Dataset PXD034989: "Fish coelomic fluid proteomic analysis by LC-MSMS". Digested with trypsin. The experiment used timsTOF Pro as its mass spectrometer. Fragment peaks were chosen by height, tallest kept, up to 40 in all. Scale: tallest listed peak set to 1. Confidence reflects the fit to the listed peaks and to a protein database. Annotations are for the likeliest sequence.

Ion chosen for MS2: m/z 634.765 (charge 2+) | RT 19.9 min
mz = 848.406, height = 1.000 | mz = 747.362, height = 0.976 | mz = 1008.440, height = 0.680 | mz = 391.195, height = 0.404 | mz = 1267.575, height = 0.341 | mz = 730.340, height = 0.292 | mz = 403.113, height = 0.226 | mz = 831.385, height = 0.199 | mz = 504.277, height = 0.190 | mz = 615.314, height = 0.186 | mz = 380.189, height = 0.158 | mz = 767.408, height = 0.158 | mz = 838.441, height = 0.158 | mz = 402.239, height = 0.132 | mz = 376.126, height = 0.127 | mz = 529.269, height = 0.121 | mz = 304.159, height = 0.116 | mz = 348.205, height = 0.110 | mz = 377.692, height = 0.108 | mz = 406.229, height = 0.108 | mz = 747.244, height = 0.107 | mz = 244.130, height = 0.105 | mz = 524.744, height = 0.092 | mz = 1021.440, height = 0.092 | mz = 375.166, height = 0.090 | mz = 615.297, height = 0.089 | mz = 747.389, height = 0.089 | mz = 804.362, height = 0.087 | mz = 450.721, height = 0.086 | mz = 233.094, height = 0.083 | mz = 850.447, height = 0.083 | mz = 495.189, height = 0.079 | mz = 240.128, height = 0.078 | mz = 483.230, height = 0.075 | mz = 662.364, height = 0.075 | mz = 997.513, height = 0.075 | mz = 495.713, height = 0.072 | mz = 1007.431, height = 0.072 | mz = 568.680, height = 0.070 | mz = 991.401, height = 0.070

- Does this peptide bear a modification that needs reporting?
  Yes. Present: carbamidomethylation on C3.

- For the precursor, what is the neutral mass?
  1267.515 Da, where the mass equals 2 times (m/z − 1.00728).

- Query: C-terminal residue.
  Arginine (R)

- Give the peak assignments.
  y2 +ER = 304.159, y3 +S = 391.195, y4 +I = 504.277, y6 +NE = 747.362, y7 +T = 848.406, y8 +C(cam) = 1008.440, y5-H2O = 615.314, y6-NH3 = 730.340, y7-NH3 = 831.385, y8-NH3 = 991.401, y8-H2O 2+ = 495.713, b3-H2O = 403.113, b6-H2O = 747.244, a2 = 233.094, int. C(cam)TN = 376.126

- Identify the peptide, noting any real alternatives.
  EMC(cam)TNEISER
Probability: 99%
Alternative assignments: nothing close

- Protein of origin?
  Ribonuclease A-domain domain-containing protein (A0A8C2FFJ7, Cyprinus carpio), residues 23 to 32.

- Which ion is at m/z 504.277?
  At m/z 504.277 the ion is y4, which denotes the last 4 residues (ISER), charge 1+.